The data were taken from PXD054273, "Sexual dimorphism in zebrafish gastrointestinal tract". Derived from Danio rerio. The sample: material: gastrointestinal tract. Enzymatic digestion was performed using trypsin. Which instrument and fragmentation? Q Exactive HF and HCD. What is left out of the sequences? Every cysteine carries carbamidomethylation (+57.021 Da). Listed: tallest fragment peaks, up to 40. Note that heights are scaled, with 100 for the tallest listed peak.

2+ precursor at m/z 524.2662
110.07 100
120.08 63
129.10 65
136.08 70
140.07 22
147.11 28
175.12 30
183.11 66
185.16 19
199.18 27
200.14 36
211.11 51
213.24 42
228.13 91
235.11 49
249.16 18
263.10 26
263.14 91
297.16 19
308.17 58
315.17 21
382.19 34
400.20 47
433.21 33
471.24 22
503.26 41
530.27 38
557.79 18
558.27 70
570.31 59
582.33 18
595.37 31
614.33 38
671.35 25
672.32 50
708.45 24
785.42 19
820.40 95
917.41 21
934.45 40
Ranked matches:
  LNSYGIHPF 99%
Modifications: none | Formula: C50H70N12O13 | Matched intensity: 55% | Protein: Sucrase-isomaltase, intestinal (si, A0AC58HWA7) | Protein positions: 1122-1130 | Protein's organism: Danio rerio | Termini: one end was not made by the enzyme | Order not shown by the fragments: G5-I6, P8-F9
Peak annotations: 263.14 = y2, 400.20 = y3, 570.31 = y5, 820.40 = y7, 934.45 = y8, 228.13 = b2, 315.17 = b3, 382.19 = y3-H2O, 917.41 = y8-NH3, 211.11 = b2-NH3, 297.16 = b3-H2O, 433.21 = b8-NH3^2, 200.14 = a2, 308.17 = internal GIH, 471.24 = internal YGIH, 110.07 = imm. H, 120.08 = imm. F, 136.08 = imm. Y